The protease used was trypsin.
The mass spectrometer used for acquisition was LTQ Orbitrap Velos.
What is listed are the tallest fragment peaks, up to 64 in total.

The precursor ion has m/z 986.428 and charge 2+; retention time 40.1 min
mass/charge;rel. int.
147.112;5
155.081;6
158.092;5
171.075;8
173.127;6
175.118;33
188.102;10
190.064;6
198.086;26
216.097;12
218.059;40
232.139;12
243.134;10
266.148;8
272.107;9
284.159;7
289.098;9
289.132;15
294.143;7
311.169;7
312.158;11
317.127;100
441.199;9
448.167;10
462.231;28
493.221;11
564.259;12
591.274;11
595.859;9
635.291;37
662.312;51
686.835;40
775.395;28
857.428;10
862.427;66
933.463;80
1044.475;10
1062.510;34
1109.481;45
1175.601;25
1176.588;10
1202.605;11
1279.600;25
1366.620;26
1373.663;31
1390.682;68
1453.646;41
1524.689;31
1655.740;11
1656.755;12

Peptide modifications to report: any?
Yes. On the peptide: carbamidomethylation on C1, carbamidomethylation on C10 and carbamidomethylation on C17.

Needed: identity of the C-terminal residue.
Arginine, R.

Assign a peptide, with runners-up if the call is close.
C[+57.0215]GVMASSGLC[+57.0215]QSVAASC[+57.0215]AR
Confidence: 99%

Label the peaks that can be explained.
158.09  y1-NH3+
175.12  y1+
190.06  a2+
218.06  b2+
289.13  a3+
317.13  b3+
448.17  b4+
493.22  y4+
564.26  y5+
635.29  y6+
1109.48  y10+
1366.62  y13+
1453.65  y14+
1524.69  y15+
1655.74  y16+
1656.76  y16+ isotope

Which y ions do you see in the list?
y1, y4, y5, y6, y10, y13, y14, y15 and y16.

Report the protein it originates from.
Microfibrillar-associated protein 2 (MFAP2, P55001), residues 160 to 178.